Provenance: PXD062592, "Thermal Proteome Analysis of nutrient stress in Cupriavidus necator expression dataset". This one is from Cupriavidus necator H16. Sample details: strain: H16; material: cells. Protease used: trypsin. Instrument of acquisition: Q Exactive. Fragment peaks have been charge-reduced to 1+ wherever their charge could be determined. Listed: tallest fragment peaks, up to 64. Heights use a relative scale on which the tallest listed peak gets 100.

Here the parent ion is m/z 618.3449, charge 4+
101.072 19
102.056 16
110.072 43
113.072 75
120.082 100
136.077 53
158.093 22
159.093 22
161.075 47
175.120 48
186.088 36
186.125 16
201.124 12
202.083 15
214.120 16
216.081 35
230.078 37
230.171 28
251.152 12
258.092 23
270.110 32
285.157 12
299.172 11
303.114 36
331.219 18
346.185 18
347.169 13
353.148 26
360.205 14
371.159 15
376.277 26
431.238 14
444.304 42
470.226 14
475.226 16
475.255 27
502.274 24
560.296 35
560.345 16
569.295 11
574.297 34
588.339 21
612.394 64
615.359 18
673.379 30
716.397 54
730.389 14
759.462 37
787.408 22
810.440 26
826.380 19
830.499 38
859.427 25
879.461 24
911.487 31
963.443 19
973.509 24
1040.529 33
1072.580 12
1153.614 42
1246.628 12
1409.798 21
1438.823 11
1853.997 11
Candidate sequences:
1. [TMT6plex]-TIPAFAPGDTVVVSVNVVEGNR (prob. 0.99)
Mods: a TMT 6/10/11-plex tag on the N-terminus | Chemical formula: C107[13C]4H181N28[15N]O34 | Calculated monoisotopic mass: 2469.3430 Da | Cleavages seen: 12 of 21 | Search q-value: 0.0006 | From protein: Large ribosomal subunit protein bL19 (rplS, Q0KD78) | Precursor neutral mass: 2469.350 Da | Residues whose order the peaks leave open: P3-A4, P7-V12, S14-V15, N16-V17, G20-N21
Interpreted peaks: immonium F = 120.082; b4 = 612.394; y1 = 175.120; b2 = 444.304; b6 = 830.499; b5 = 759.462; y5 = 574.297; int PGD = 270.110; whole tag = 230.171; y9 = 973.509; y1-NH3 = 158.093; y7 = 787.408; y3 = 346.185; b1 = 331.219; immonium E = 102.056; y4 = 475.226; int PGDT = 371.159; int PGDTV = 470.226; y10 = 1072.580; int PGDTVV = 569.295